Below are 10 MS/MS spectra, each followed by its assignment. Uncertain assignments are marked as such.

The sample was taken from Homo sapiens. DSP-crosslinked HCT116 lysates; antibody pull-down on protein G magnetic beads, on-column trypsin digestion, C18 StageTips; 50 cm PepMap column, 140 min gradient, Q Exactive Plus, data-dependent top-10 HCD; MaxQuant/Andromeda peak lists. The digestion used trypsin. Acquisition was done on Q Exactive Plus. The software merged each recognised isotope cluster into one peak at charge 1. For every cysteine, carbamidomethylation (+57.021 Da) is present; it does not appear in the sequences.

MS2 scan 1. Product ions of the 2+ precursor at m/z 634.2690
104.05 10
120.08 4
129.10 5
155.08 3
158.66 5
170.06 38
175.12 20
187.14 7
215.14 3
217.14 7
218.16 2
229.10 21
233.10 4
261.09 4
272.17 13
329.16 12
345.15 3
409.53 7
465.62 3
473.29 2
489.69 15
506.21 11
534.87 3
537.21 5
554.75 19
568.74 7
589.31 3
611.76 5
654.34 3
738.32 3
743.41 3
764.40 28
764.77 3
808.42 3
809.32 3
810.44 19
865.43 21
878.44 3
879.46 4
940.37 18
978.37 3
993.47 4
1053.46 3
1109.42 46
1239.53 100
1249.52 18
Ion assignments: nothing assigned
Potential peptides: no confident match
Precursor neutral mass: 1266.523 Da

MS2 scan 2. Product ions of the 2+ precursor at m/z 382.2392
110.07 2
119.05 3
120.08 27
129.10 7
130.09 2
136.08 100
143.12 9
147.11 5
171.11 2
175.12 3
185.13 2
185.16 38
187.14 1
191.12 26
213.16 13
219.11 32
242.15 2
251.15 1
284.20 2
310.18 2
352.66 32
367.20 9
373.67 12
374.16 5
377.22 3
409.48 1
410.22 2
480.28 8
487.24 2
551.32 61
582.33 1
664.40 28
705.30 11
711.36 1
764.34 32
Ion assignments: 129.10 y1-H2O, 130.09 y1-NH3, 136.08 immonium Y, 143.12 int(LG-CO), 147.11 y1, 171.11 int(LG), 185.13 int(LA), 185.16 a2, 213.16 b2, 242.15 int(ALG), 284.20 b3, 310.18 y2, 367.20 y3, 480.28 y4, 551.32 y5, 664.40 y6
Potential peptides:
1. VLALGYK (0.95)
Modified residues: none | Calculated mass: 762.4640 Da | Bond coverage: 6 of 6 | From protein: Endoplasmic reticulum transmembrane helix translocase (ATP13A1, Q9HD20) | Organism: Homo sapiens | Precursor neutral mass: 762.464 Da

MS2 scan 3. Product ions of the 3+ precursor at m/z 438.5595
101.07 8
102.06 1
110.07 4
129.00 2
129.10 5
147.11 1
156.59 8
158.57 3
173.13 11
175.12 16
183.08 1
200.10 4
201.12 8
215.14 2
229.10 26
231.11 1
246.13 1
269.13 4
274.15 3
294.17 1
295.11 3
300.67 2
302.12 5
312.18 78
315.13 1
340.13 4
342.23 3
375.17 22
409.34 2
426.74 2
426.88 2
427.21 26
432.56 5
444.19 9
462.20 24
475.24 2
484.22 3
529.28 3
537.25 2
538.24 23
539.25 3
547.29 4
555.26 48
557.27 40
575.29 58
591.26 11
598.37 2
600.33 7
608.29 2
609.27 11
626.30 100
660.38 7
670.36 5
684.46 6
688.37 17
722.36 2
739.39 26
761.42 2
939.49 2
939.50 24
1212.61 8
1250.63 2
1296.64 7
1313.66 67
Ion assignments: 102.06 immonium E, 110.07 immonium H, 175.12 y1, 215.14 b2, 375.17 b3, 426.74 y8^2, 432.56 p-H2O^3, 444.19 b4-H2O, 462.20 b4, 939.50 y9, 1212.61 y11, 1313.66 p
Potential peptides:
1. TLCSHVAAEGLR (0.90)
Modified residues: only the fixed ones | Calculated mass: 1312.6558 Da | Bond coverage: 5 of 11 | From protein: Isoform 2 of Pyridoxine-5'-phosphate oxidase (PNPO, Q9NVS9-2) | Organism: Homo sapiens | Precursor neutral mass: 1312.657 Da

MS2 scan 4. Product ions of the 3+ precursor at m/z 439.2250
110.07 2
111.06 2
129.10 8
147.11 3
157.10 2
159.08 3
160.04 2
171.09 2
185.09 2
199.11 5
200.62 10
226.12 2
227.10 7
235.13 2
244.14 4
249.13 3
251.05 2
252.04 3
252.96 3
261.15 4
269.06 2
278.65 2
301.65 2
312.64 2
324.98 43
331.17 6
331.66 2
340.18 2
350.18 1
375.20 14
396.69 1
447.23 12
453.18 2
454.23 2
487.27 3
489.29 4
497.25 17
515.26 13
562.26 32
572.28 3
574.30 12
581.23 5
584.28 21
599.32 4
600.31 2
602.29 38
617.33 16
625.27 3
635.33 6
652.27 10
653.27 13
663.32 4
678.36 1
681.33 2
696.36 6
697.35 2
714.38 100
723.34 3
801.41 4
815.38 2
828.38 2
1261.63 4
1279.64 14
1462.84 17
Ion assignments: 129.10 y1-H2O, 147.11 y1, 157.10 int(SP-CO), 185.09 int(SP), 199.11 int(PE-CO), 227.10 int(PE), 249.13 b5-H2O^2, 261.15 y2, 301.65 b6^2, 331.17 b3, 350.18 b7^2, 375.20 y3, 454.23 int(PELN), 497.25 b5-H2O, 515.26 b5, 574.30 a6, 584.28 b6-H2O, 599.32 y5-H2O, 602.29 b6, 617.33 y5, 681.33 b7-H2O, 696.36 y6-H2O, 697.35 y6-NH3, 714.38 y6, 801.41 y7, 828.38 b8
Potential peptides:
1. SRSPSSPELNNK (0.99)
Modified residues: none | Calculated mass: 1314.6528 Da | Bond coverage: 8 of 11 | From protein: Serine/arginine repetitive matrix protein 2 (SRRM2, Q9UQ35) | Organism: Homo sapiens | Precursor neutral mass: 1314.653 Da

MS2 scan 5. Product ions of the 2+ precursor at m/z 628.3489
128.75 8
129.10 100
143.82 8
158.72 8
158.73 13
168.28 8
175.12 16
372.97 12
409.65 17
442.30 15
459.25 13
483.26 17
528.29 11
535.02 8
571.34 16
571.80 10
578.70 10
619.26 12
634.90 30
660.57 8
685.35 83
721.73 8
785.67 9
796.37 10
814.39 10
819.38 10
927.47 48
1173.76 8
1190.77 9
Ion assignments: 129.10 y1-H2O, 442.30 b4, 459.25 y4, 528.29 y9^2, 571.34 b5, 571.80 y10^2, 685.35 y6, 796.37 y7-H2O, 814.39 y7, 927.47 y8
Potential peptides:
1. LSKLEPEPNTK (0.99)
Modified residues: none | Calculated mass: 1254.6820 Da | Bond coverage: 6 of 10 | From protein: Syntaxin-18 (STX18, Q9P2W9) | Organism: Homo sapiens | Precursor neutral mass: 1254.683 Da

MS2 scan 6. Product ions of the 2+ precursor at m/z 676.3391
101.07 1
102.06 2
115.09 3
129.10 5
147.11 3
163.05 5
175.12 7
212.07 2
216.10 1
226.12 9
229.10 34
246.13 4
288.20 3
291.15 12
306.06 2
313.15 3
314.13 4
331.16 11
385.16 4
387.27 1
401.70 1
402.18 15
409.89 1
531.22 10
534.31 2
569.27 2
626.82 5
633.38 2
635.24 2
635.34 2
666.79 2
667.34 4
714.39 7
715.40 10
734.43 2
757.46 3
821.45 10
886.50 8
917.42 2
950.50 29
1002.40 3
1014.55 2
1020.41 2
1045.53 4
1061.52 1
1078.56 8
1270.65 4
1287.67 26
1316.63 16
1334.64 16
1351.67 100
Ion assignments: 101.07 immonium Q, 102.06 immonium E, 115.09 a2, 129.10 y1-H2O, 147.11 y1, 385.16 b4-NH3, 402.18 b4, 531.22 b5, 667.34 p-H2O^2, 821.45 y7, 950.50 y8, 1045.53 b10, 1351.67 p
Potential peptides:
1. AAQMEVSISKCK (0.70)
2. anything else (0.30)
Precursor neutral mass: 1350.664 Da

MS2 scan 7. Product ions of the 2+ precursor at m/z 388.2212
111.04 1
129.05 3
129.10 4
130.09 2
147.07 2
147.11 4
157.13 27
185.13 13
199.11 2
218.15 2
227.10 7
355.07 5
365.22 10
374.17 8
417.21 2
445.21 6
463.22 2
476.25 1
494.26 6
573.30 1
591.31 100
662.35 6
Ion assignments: 129.10 y1-H2O, 130.09 y1-NH3, 147.11 y1, 157.13 a2, 185.13 b2, 199.11 int(PE-CO), 218.15 y2, 227.10 int(PE), 365.22 y3, 374.17 int(PEF), 445.21 int(APEF), 476.25 y4-H2O, 494.26 y4, 573.30 y5-H2O, 591.31 y5, 662.35 y6
Potential peptides:
1. LAPEFAK (0.98)
Modified residues: none | Calculated mass: 774.4276 Da | Bond coverage: 6 of 6 | From protein: Peroxiredoxin-6 (PRDX6, P30041) | Organism: Homo sapiens | Precursor neutral mass: 774.428 Da

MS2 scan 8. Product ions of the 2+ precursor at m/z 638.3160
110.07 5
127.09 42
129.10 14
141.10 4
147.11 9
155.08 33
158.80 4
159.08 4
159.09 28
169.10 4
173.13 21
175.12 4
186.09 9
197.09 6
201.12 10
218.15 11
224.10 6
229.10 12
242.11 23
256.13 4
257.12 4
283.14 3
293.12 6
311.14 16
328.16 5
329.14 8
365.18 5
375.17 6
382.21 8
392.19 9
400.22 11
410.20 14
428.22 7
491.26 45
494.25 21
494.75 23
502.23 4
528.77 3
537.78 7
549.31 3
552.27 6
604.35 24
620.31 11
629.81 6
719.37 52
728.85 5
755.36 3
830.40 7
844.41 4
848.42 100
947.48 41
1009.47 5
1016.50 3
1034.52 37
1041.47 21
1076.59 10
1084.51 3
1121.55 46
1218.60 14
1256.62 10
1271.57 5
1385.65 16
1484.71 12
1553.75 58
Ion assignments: nothing assigned
Potential peptides: none found
Precursor neutral mass: 1274.617 Da

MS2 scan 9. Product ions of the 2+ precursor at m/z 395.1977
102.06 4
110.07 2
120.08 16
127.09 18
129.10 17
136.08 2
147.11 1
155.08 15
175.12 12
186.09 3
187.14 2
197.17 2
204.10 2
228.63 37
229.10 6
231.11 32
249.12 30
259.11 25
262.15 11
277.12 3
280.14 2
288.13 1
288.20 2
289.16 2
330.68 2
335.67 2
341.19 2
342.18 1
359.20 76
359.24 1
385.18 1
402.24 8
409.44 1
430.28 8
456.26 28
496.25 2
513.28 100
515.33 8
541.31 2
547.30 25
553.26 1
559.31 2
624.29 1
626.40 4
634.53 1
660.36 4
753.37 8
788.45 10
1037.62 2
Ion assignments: 102.06 a1, 120.08 immonium F, 127.09 int(GP-CO), 155.08 int(GP), 175.12 y1, 228.63 y4^2, 249.12 a2, 259.11 b2-H2O, 262.15 y2, 277.12 b2, 330.68 y6^2, 341.19 y3-H2O, 342.18 y3-NH3, 359.20 y3, 456.26 y4, 496.25 y5-NH3, 513.28 y5
Potential peptides:
1. EFGPPSR (0.98)
Modified residues: none | Calculated mass: 788.3817 Da | Bond coverage: 6 of 6 | From protein: Kinesin-like protein KIF2A (KIF2A, O00139) | Organism: Homo sapiens | Precursor neutral mass: 788.381 Da

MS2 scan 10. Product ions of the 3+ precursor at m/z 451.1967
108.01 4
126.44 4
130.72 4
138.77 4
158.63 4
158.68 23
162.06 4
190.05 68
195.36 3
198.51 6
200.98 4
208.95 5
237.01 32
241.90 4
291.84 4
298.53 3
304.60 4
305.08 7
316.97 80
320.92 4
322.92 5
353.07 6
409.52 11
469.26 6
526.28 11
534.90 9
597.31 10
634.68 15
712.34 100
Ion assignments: nothing assigned
Potential peptides: no reliable match
Precursor neutral mass: 1350.568 Da